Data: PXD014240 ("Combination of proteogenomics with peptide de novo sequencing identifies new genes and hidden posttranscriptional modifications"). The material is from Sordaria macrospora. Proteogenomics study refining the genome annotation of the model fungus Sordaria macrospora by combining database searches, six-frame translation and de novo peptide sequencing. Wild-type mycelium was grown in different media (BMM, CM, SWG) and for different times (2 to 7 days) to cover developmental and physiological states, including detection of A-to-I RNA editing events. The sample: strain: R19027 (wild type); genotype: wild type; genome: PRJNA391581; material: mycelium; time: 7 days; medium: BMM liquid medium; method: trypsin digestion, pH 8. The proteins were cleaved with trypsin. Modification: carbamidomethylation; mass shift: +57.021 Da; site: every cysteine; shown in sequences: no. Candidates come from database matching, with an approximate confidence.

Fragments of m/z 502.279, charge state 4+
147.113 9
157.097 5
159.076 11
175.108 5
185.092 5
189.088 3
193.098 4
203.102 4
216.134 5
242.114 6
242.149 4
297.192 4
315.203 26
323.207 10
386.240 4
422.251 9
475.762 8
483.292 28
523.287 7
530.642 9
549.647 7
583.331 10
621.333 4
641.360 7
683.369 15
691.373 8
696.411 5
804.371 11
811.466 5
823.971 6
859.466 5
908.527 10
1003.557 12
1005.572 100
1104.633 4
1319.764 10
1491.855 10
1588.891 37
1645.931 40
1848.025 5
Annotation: [(147.113, "y1"), (315.203, "y3"), (386.240, "y4"), (483.292, "y5"), (242.149, "y5^2+"), (683.369, "y7"), (811.466, "y8"), (908.527, "y9"), (1005.572, "y10"), (1104.633, "y11"), (1319.764, "y13"), (1491.855, "y15"), (1588.891, "y16"), (1645.931, "y17"), (1848.025, "y19"), (159.076, "b2"), (297.192, "y3-H2O"), (242.114, "b3-H2O"), (175.108, "internal TT-CO"), (185.092, "internal TT-H2O"), (189.088, "internal ST"), (203.102, "internal TT"), (216.134, "internal SK"), (323.207, "internal PPK"), (523.287, "internal PPKAE")]
Interpretation: ASTTGPTASKVPPKAEPAPAK (almost certain)
Modifications: none | Chemical formula: C88H148N24O29 | Monoisotopic mass: 2005.0844 Da | Cleavages seen: 14 of 20 | Protein: Arf-GAP domain-containing protein (SMACR_06317, A0A8S8ZWG4) | Species: Sordaria macrospora | Neutral mass: 2005.087 Da